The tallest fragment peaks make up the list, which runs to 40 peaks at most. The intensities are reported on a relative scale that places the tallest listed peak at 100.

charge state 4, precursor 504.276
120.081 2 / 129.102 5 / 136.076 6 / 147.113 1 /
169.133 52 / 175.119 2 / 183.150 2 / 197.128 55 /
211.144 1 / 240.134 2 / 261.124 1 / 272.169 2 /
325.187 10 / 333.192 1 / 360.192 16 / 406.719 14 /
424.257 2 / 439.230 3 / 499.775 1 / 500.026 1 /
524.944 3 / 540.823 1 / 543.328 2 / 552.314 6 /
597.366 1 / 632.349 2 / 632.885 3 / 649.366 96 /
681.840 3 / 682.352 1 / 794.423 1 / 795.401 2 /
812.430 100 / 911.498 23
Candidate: EKLAPIFEKYDHPLWK (0.90)
Modifications: none; Formula: C98H144N22O24; Bond coverage: 5 of 15; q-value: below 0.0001; Protein: Glycosyl hydrolase family 109 protein 1 (Amuc_0017, B2UL75); Protein positions: 385-400; Taxon: Akkermansia muciniphila
Marked peaks: 136.076 immonium Y; 129.102 y1-H2O; 524.944 y12³⁺; 681.840 y10²⁺; 272.169 y4²⁺; 120.081 immonium F; 240.134 b2-H2O; 543.328 y4; 424.257 b4-H2O; 147.113 y1; 333.192 y2; 500.026 precursor-H2O⁴⁺ M+1; 499.775 precursor-H2O⁴⁺

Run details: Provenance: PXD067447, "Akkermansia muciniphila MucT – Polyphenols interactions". The sample is from Akkermansia muciniphila ATCC BAA-835. Sample details: strain: MucT (ATCC BAA-835); material: cells; medium: basal medium; treatment: vehicle control; time: 21 h. Protease for the digest: trypsin. Precursors were fragmented using HCD; instrument: Orbitrap Exploris 480.